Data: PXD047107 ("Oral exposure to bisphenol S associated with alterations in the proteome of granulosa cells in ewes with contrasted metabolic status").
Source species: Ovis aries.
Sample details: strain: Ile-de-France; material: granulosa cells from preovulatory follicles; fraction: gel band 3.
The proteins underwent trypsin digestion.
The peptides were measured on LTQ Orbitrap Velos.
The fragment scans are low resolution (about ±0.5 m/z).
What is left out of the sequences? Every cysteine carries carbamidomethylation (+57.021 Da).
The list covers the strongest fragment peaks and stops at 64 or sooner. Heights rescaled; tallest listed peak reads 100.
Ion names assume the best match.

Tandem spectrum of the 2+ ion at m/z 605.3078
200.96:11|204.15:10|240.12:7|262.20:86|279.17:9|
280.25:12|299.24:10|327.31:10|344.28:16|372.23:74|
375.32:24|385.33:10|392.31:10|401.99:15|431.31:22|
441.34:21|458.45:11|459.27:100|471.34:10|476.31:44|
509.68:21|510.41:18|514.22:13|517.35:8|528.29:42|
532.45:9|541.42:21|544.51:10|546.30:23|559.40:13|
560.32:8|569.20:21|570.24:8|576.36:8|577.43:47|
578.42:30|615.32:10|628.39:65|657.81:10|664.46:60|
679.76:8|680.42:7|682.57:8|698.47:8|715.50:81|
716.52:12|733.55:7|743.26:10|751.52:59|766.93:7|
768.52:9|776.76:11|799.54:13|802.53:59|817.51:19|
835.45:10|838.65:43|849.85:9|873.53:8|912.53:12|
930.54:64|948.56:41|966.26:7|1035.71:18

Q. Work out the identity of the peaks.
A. 262.20 y2, 344.28 a3, 372.23 b3, 375.32 y3, 431.31 a4, 441.34 b4-H2O, 459.27 b4, 476.31 y4 or y9++, 528.29 b5-H2O, 546.30 b5, 559.40 y5-H2O, 577.43 y5, 615.32 b6-H2O, 664.46 y6, 733.55 y7-H2O, 751.52 y7, 817.51 b8-H2O, 835.45 b8, 838.65 y8, 930.54 b9-H2O, 948.56 b9, 1035.71 b10

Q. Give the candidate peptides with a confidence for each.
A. {"(pyro)-QFLSSSTTISR": "99%"}